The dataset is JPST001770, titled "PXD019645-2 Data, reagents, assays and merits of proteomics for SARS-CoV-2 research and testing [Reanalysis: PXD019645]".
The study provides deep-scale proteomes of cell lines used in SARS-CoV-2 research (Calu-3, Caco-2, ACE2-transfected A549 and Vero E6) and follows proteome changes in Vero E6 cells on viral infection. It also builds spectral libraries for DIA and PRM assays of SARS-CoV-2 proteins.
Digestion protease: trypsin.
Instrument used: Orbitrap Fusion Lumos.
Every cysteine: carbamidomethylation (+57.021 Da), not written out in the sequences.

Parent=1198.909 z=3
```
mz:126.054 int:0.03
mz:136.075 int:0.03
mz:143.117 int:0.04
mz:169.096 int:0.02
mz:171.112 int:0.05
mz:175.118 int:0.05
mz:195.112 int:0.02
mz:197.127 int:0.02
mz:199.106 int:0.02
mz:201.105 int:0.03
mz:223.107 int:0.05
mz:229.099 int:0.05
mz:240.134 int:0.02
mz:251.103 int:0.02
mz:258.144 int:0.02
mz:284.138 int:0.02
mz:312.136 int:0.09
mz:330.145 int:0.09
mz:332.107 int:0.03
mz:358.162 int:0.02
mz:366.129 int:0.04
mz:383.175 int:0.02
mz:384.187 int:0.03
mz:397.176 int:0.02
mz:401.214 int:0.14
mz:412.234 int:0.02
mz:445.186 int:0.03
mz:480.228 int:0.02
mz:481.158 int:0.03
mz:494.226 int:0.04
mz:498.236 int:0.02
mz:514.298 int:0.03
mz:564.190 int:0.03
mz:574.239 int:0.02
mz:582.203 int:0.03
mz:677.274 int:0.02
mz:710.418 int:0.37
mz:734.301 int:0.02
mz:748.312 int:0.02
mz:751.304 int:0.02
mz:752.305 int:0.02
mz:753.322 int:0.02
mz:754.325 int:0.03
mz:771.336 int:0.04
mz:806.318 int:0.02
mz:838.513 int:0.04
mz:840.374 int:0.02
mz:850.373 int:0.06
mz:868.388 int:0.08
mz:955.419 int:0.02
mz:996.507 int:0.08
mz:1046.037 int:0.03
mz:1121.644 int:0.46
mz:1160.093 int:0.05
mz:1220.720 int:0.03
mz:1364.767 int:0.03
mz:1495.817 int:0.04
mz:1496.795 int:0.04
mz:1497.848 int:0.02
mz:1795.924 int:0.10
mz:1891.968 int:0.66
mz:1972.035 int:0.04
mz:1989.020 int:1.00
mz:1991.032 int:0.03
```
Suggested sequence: AVSYDDTLEDPAPMTPPPSDMGSVPWKPVIPER (probable, 90%)
Mods: none
Formula: C160H244N38O52S2
Calculated mass: 3593.7058 Da
Cleavages seen: 14 of 32
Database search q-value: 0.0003
Neutral mass: 3593.705 Da
Order taken from the database: A1-V2, Y4-T7, L8-T15, P17-D20, G22-S23, P25-W26, P28-V29, P31-E32
Assignments: 175.118 (y1), 401.214 (y3), 514.298 (y4), 710.418 (y6), 838.513 (y7), 1121.644 (y9), 1220.720 (y10), 1364.767 (y12), 1495.817 (y13), 1891.968 (y17), 1989.020 (y18), 171.112 (b2), 258.144 (b3), 752.305 (b7), 384.187 (y3-NH3), 240.134 (b3-H2O), 734.301 (b7-H2O), 143.117 (a2), 169.096 (PA internal), 195.112 (PP internal), 197.127 (VP internal), 199.106 (TP internal), 201.105 (PM-CO internal), 223.107 (SY-CO internal), 229.099 (PM internal), 251.103 (SY internal), 284.138 (PW internal), 312.136 (PMT-H2O internal), 330.145 (PMT internal), 332.107 (DDT internal), 358.162 (LED internal), 366.129 (SYD internal), 412.234 (PWK internal), 481.158 (SYDD internal), 494.226 (PPPSD internal), 498.236 (PAPMT internal), 136.075 (imm(Y))